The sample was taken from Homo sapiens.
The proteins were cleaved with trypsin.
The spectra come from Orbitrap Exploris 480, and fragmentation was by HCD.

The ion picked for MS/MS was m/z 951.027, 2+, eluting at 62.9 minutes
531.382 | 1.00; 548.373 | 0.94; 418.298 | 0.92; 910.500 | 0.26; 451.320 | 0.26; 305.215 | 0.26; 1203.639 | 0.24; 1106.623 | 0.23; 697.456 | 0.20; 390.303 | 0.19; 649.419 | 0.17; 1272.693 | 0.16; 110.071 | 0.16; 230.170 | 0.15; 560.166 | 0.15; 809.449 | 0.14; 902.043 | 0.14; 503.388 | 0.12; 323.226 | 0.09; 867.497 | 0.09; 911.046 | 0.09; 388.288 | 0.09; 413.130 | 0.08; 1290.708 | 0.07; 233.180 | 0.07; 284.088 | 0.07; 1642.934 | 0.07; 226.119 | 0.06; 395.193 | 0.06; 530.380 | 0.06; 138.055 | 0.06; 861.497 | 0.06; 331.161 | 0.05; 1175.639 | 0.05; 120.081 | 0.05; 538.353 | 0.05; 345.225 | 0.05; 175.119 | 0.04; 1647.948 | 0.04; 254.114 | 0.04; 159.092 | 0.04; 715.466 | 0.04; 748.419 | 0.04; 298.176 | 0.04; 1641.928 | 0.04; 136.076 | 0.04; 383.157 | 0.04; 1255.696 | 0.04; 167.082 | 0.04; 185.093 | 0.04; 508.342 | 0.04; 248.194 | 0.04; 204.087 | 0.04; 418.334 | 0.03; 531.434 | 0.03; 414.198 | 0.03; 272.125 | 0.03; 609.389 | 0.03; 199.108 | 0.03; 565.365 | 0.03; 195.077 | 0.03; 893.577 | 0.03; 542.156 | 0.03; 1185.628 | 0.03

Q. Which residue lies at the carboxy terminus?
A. K, that is, lysine.

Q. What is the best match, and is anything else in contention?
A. [TMTpro]-LLPS[Phospho]PVTC[Carbamidomethyl]TPK[TMTpro], almost certain, 99%

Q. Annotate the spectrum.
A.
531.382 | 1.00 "b2"; 548.373 | 0.94 "y2"; 418.298 | 0.92 "b1"; 910.500 | 0.26 "y5"; 451.320 | 0.26 "y1"; 305.215 | 0.26 "cleaved tag"; 1203.639 | 0.24 "?"; 1106.623 | 0.23 "y7"; 697.456 | 0.20 "b4-H3PO4"; 390.303 | 0.19 "a1"; 649.419 | 0.17 "y3"; 1272.693 | 0.16 "y9-H3PO4"; 110.071 | 0.16 "?"; 230.170 | 0.15 "?"; 560.166 | 0.15 "?"; 809.449 | 0.14 "y4"; 902.043 | 0.14 "precursor-H3PO4++"; 503.388 | 0.12 "a2"; 323.226 | 0.09 "?"; 867.497 | 0.09 "?"; 911.046 | 0.09 "?"; 388.288 | 0.09 "?"; 413.130 | 0.08 "?"; 1290.708 | 0.07 "?"; 233.180 | 0.07 "?"; 284.088 | 0.07 "?"; 1642.934 | 0.07 "?"; 226.119 | 0.06 "?"; 395.193 | 0.06 "?"; 530.380 | 0.06 "?"; 138.055 | 0.06 "?"; 861.497 | 0.06 "?"; 331.161 | 0.05 "?"; 1175.639 | 0.05 "y8-H3PO4"; 120.081 | 0.05 "?"; 538.353 | 0.05 "?"; 345.225 | 0.05 "?"; 175.119 | 0.04 "?"; 1647.948 | 0.04 "?"; 254.114 | 0.04 "?"; 159.092 | 0.04 "?"; 715.466 | 0.04 "?"; 748.419 | 0.04 "?"; 298.176 | 0.04 "int(PVT)"; 1641.928 | 0.04 "?"; 136.076 | 0.04 "?"; 383.157 | 0.04 "?"; 1255.696 | 0.04 "b9-H3PO4"; 167.082 | 0.04 "?"; 185.093 | 0.04 "?"; 508.342 | 0.04 "?"; 248.194 | 0.04 "?"; 204.087 | 0.04 "?"; 418.334 | 0.03 "?"; 531.434 | 0.03 "?"; 414.198 | 0.03 "?"; 272.125 | 0.03 "?"; 609.389 | 0.03 "?"; 199.108 | 0.03 "int(TP)"; 565.365 | 0.03 "?"; 195.077 | 0.03 "?"; 893.577 | 0.03 "b6-H3PO4"; 542.156 | 0.03 "?"; 1185.628 | 0.03 "?"

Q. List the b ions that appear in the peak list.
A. b1 and b2.

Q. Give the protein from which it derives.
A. Zinc finger protein 692 (ZNF692, Q9BU19), residues 228 to 238.